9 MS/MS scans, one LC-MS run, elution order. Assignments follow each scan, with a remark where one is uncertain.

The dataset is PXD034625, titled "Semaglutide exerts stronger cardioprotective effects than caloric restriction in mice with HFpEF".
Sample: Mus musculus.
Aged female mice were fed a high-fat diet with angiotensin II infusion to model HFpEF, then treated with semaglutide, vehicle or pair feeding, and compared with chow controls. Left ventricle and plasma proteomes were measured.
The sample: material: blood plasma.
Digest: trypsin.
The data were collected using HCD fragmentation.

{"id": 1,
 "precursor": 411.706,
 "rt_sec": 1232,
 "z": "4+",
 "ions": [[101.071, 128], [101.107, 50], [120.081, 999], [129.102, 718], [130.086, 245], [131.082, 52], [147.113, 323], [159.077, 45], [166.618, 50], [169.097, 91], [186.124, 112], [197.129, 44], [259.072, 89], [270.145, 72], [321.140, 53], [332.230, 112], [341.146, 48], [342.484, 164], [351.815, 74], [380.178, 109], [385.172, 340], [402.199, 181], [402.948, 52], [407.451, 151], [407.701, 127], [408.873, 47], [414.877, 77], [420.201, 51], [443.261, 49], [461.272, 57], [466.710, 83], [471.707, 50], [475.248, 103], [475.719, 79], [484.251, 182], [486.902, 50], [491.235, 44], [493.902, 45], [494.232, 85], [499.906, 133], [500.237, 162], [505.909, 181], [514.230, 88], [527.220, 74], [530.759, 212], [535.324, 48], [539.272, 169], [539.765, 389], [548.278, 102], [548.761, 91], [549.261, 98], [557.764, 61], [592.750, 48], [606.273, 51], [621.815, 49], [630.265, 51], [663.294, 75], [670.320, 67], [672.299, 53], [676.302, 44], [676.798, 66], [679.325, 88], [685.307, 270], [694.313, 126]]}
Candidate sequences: not identified

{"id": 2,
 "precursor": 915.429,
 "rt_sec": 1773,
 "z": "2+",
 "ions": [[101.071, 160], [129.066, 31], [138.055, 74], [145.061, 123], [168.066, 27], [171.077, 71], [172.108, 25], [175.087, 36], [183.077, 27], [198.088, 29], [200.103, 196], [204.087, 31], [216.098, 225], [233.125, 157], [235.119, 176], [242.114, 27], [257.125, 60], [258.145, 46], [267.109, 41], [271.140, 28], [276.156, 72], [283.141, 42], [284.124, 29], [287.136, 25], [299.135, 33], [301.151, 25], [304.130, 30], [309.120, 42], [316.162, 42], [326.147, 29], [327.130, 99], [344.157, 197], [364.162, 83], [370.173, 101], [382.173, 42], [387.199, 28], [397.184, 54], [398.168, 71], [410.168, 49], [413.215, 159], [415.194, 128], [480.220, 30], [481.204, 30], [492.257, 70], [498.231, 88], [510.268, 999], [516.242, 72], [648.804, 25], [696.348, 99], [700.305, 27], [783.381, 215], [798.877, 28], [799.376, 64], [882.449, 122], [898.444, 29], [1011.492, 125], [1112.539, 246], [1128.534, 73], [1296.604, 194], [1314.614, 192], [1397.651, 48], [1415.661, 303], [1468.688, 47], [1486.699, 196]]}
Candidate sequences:
- SGAQATW(+15.99)TEVSWPHEK 75%
Identified fragments:
510.268,y4+
1415.661,y11+
1112.539,y9+
216.098,b3+
783.381,y6+
344.157,b4+
1486.699,y12+
200.103,AQ internal
1296.604,y10-H2O+
1314.614,y10+
235.119,PH internal
101.071,Imm-Q
413.215,y3+
415.194,b5+
1011.492,y8+
145.061,b2+
882.449,y7+
696.348,y5+
327.130,b4-NH3+
498.231,b6-H2O+
364.162,PHE internal
516.242,b6+
276.156,y2+
398.168,b5-NH3+
492.257,y4-H2O+
799.376,y13-NH3++
257.125,GAQ internal
397.184,b5-H2O+
1397.651,y11-H2O+
1468.688,y12-H2O+
258.145,y2-H2O+
283.141,QAT-H2O internal
316.162,a4+
267.109,HE internal
129.066,GA internal
304.130,TW(+15.99) internal
198.088,b3-H2O+
326.147,b4-H2O+
271.140,AQA internal
387.199,a5+
798.877,y13-H2O++
700.305,b7-H2O+
301.151,QAT internal
648.804,y10-H2O++
172.108,AQ-CO internal

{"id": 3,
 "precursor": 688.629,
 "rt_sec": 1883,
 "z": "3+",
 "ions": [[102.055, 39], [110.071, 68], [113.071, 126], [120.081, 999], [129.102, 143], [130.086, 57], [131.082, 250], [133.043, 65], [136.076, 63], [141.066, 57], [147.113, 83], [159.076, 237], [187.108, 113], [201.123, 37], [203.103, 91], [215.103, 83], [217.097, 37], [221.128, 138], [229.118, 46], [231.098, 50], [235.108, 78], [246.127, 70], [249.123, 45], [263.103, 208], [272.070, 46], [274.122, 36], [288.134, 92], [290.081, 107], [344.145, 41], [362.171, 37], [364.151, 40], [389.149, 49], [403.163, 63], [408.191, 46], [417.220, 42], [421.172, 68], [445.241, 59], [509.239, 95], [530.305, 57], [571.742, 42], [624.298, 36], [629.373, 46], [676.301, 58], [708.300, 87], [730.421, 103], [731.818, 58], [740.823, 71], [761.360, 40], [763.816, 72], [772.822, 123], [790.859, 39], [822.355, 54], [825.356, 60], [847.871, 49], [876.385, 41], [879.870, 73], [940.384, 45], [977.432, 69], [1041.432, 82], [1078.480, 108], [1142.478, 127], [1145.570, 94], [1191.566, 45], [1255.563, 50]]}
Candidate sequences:
- GTFDVEC(+57.02)LTTDH(+15.99)YTGGM(+15.99)K 75%
Identified fragments:
120.081,Imm-F
131.082,a2+
159.076,b2+
263.103,FD internal
129.102,y1-H2O+
221.128,TF-CO internal
1142.478,y10+
772.822,y13++
187.108,DV-CO internal
1078.480,y10-CH4SO+
290.081,EC(+57.02) internal
509.239,y5+
288.134,b3-H2O+
203.103,TT internal
708.300,y12++
215.103,DV internal
147.113,y1+
1041.432,y9+
235.108,FD-CO internal
879.870,y15++
763.816,y13-H2O++
740.823,y13-CH4SO++
246.127,C(+57.02)L-CO internal
977.432,y9-CH4SO+
421.172,b4+
110.071,Imm-H
133.043,Imm-C(cam)
403.163,b4-H2O+
136.076,Imm-Y
825.356,y7+
445.241,y5-CH4SO+
676.301,y12-CH4SO++
141.066,b2-H2O+
130.086,y1-NH3+
822.355,y14++
1255.563,y11+
389.149,VEC(+57.02) internal
847.871,y15-CH4SO++
272.070,EC(+57.02)-H2O internal
408.191,y4+
229.118,VE internal
940.384,y8+
249.123,TF internal
1191.566,y11-CH4SO+
571.742,y10++
344.145,DVE internal
876.385,y8-CH4SO+
761.360,y7-CH4SO+
364.151,TFD internal
102.055,Imm-E
201.123,VE-CO internal
362.171,FDV internal
274.122,C(+57.02)L internal

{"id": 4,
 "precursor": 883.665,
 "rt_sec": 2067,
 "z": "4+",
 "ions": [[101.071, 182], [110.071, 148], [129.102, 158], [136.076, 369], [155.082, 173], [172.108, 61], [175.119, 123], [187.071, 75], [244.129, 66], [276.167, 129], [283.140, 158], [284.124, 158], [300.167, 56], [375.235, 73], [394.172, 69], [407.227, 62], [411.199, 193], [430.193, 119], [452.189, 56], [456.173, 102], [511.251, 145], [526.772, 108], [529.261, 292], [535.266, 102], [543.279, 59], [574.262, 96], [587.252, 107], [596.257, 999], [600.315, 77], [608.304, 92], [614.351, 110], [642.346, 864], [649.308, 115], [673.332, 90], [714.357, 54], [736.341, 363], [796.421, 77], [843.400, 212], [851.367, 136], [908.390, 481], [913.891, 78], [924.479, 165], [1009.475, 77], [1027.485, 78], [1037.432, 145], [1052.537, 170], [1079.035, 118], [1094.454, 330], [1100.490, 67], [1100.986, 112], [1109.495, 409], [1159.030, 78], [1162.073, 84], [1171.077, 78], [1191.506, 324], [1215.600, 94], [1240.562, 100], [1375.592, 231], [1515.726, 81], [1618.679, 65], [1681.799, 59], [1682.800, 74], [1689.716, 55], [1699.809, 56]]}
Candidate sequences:
- ADDKVLPGQQYVYVLH(+15.99)ANEPSPGEGDSNC(+57.02)VTR 45%
Identified fragments:
596.257,y11++
642.346,b6+
908.390,y8+
1109.495,y20++
136.076,Imm-Y
736.341,y6+
1094.454,y10+
1191.506,y11+
529.261,b5+
1375.592,y13+
411.199,PGQQ internal
101.071,Imm-Q
155.082,PG internal
1052.537,b10+
924.479,b9+
284.124,PGE internal
283.140,PGQ internal
110.071,Imm-H
1037.432,y9+
511.251,b5-H2O+
851.367,y7+
276.167,y2+
175.119,y1+
430.193,b4+
1079.035,b19++
649.308,y5+
1100.986,y20-NH3++
614.351,a6+
526.772,b10++
587.252,y11-H2O++
535.266,y4+
456.173,PGEGD internal
1240.562,y22++
574.262,PGQQY internal
1215.600,b11+
608.304,b11++
673.332,PGQQYV internal
1162.073,b21-H2O++
1159.030,y21++
1171.077,b21++
796.421,b8+
187.071,b2+
375.235,y3+
1100.490,y20-H2O++
244.129,DK internal
1618.679,y15+
1689.716,y16+

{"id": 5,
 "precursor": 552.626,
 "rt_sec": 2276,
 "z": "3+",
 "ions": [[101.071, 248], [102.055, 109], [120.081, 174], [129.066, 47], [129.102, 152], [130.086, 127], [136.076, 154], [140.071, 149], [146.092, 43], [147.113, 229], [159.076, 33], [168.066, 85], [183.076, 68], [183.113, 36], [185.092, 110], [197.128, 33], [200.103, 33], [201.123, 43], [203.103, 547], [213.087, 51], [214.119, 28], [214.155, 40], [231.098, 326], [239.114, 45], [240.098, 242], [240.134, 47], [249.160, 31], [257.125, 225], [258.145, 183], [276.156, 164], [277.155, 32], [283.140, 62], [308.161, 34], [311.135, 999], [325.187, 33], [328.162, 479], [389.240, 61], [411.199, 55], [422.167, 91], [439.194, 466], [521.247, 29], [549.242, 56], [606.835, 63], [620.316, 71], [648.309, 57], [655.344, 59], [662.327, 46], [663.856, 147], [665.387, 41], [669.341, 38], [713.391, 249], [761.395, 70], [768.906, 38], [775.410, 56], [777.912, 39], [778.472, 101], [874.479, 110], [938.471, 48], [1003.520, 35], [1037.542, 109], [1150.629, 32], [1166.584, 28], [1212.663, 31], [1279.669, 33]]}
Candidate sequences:
- TEVNTN(-17.03)HVLIYIEK 70%
Identified fragments:
203.103,a2+
231.098,b2+
713.391,y12++
147.113,y1+
258.145,y2-H2O+
276.156,y2+
136.076,Imm-Y
129.102,y1-H2O+
663.856,y11++
130.086,y1-NH3+
102.055,Imm-E
778.472,y6+
606.835,y10++
389.240,y3+
655.344,y11-NH3++
213.087,b2-H2O+
665.387,y5+
777.912,y13++
768.906,y13-H2O++
1212.663,y10+

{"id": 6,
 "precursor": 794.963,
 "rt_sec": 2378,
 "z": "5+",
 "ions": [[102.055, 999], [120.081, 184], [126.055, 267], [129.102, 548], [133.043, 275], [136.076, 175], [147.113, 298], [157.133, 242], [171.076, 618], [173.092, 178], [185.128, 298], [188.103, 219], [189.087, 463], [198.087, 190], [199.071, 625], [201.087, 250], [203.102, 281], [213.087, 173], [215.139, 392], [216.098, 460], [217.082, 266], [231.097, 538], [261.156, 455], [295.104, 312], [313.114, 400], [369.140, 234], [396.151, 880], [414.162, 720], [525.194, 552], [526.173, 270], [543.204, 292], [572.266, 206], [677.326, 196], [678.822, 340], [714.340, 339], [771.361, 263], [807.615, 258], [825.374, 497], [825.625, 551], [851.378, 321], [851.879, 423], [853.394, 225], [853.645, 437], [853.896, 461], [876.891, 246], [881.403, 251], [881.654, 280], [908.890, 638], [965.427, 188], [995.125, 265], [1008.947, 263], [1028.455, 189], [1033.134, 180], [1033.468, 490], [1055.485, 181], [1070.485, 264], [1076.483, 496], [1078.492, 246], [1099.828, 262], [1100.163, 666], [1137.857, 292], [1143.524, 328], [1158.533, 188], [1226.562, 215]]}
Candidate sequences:
- ESNTELAEDC(+57.02)EIKHLGQSLDC(+57.02)NANVYM(+15.99)RPW(+3.99)ENK 35%
Identified fragments:
102.055,a1+
414.162,b4-H2O+
1100.163,y27+++ iso1
908.890,y14++
199.071,b2-H2O+
129.102,y1-H2O+
1033.468,y25+++ iso1
189.087,a2+
261.156,y2+
851.879,y13++ iso1
313.114,b3-H2O+
678.822,y10++
714.340,y11++
1143.524,y8+
851.378,y13++
147.113,y1+
543.204,b5-H2O+
133.043,Imm-C(cam)
217.082,b2+
771.361,y12++
1008.947,y16++
1099.828,y27+++
876.891,b15-NH3++
1226.562,y20++
572.266,y8++
677.326,y5+
965.427,y15++
1033.134,y25+++
136.076,Imm-Y

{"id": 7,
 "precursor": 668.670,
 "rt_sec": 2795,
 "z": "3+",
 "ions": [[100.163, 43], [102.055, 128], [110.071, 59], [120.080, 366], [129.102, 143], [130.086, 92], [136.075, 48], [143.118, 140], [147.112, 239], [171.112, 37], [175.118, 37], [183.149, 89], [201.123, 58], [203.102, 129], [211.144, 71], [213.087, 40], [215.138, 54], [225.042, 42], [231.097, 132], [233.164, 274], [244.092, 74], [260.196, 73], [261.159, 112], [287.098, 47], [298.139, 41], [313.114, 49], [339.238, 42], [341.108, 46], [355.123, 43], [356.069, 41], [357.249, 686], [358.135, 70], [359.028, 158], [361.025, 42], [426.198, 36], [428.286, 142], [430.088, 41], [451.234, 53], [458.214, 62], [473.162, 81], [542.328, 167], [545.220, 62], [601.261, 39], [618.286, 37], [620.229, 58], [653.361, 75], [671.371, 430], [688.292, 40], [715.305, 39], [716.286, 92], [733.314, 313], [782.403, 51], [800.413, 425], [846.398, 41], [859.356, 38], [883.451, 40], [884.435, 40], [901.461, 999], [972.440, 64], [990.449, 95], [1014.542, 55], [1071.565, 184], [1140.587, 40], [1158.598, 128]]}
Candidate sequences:
- IFNN(+0.98)GADLSGITEENAPLK 85%
- IFN(+0.98)NGADLSGITEENAPLK 15%
The doubt is over which residue is modified.
Share of listed intensity explained: 86%
Identified fragments (best match):
901.461,y8+
357.249,y3+
671.371,y6+
800.413,y7+
120.080,Imm-F
733.314,b7+
233.164,a2+
147.112,y1+
1071.565,y10+
542.328,y5+
129.102,y1-H2O+
428.286,y4+
143.118,GI-CO internal
231.097,TE internal
203.102,TE-CO internal
102.055,Imm-E
1158.598,y11+
261.159,b2+
990.449,b10+
716.286,b7-NH3+
130.086,y1-NH3+
183.149,PL-CO internal
653.361,y6-H2O+
244.092,EN internal
260.196,y2+
211.144,PL internal
358.135,NN(+0.98)GA internal
972.440,b10-H2O+
201.123,LS internal
1014.542,y9+
215.138,IT internal
451.234,y8++
782.403,y7-H2O+
287.098,NN(+0.98)G internal
339.238,y3-H2O+
846.398,b8+
884.435,y8-NH3+
883.451,y8-H2O+
1140.587,y11-H2O+
213.087,TE-H2O internal
715.305,b7-H2O+
601.261,b6-NH3+
171.112,GI internal
618.286,b6+

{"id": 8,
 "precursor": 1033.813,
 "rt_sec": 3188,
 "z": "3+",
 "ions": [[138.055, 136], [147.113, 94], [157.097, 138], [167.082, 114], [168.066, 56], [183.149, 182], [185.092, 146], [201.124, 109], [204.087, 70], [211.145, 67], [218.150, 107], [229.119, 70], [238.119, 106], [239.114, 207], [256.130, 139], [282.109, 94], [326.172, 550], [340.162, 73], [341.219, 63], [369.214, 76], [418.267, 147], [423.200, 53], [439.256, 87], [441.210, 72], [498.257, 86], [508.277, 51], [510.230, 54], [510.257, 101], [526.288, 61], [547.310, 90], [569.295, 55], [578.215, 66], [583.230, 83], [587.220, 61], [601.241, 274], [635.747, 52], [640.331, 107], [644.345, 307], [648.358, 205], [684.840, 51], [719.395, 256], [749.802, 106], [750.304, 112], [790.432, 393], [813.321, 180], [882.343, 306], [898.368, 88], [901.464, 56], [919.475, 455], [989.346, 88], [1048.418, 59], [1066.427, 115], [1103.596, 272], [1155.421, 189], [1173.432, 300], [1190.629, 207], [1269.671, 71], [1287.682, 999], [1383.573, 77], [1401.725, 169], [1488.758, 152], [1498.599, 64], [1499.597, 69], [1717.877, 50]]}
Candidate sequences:
- THTTC(+57.02)PDC(+57.02)P(+15.99)SPIDLSNPSALEAATESLAK 35%
- THTTC(+57.02)P(+15.99)DC(+57.02)PSPIDLSNPSALEAATESLAK 35%
The doubt is over which residue is modified.
Identified fragments (best match):
1287.682,y13+
326.172,PID internal
919.475,y9+
790.432,y8+
644.345,y13++
1173.432,b10+
601.241,b5+
1103.596,y11+
719.395,y7+
239.114,b2+
1190.629,y12+
648.358,y6+
1155.421,b10-H2O+
183.149,PI-CO internal
813.321,b7+
1401.725,y14+
1488.758,y15+
418.267,y4+
185.092,SP internal
256.130,PSA internal
157.097,SP-CO internal
167.082,SP-H2O internal
750.304,b13++ iso1
201.124,y2-NH3+
640.331,PIDLSN internal
218.150,y2+
238.119,PSA-H2O internal
749.802,b13++
147.113,y1+
547.310,y5+
898.368,b16-NH3++
439.256,PIDL internal
498.257,PSALE internal
583.230,b5-H2O+
1383.573,b12+
369.214,PSAL internal
340.162,b3+
441.210,b4+
1269.671,y13-H2O+
229.119,ID internal
1499.597,b13+ iso1
211.145,PI internal
578.215,b10-H2O++
1498.599,b13+
587.220,b10++
526.288,PIDLS internal
901.464,y9-H2O+
569.295,PSALEA internal
423.200,b4-H2O+
635.747,b11++

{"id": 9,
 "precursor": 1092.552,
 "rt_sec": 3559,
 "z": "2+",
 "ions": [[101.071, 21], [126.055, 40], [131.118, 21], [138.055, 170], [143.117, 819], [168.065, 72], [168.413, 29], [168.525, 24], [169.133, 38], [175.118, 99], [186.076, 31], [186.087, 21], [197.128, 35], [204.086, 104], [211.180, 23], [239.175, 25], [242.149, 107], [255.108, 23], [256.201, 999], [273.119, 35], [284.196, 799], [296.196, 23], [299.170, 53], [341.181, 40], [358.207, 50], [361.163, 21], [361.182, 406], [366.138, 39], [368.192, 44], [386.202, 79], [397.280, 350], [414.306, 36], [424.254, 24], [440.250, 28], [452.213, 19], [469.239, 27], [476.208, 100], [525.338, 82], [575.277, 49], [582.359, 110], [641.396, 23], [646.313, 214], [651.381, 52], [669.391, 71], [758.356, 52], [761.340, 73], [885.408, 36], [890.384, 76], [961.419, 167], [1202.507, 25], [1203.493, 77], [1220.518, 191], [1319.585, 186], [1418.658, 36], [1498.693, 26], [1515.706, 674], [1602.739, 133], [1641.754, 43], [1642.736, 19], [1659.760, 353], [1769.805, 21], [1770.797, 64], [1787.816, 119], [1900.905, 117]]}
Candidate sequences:
- (+57.02)-IILQGSPVVQMAEDAVDGER 70%
Identified fragments:
256.201,a2+
143.117,a1+
284.196,b2+
1515.706,y14+
361.182,y3+
1659.760,y16+
397.280,b3+
646.313,y6+
1220.518,y11+
1319.585,y12+
961.419,y9+
1602.739,y15+
1787.816,y17+
1900.905,y18+
582.359,b5+
242.149,LQ internal
476.208,y4+
175.118,y1+
525.338,b4+
386.202,LQGS internal
1203.493,y11-NH3+
890.384,y8+
761.340,y7+
669.391,b6+
1770.797,y17-NH3+
299.170,LQG internal
651.381,b6-H2O+
758.356,y14++
575.277,y5+
1641.754,y16-H2O+
341.181,GSPV internal
169.133,PV-CO internal
885.408,y17-H2O++
1418.658,y13+
197.128,PV internal
273.119,QGS internal
1498.693,y14-NH3+
1202.507,y11-H2O+
424.254,PVVQ internal
296.196,PVV internal
641.396,a6+
255.108,QGS-H2O internal
101.071,Imm-Q
186.087,QG internal
1769.805,y17-H2O+
1642.736,y16-NH3+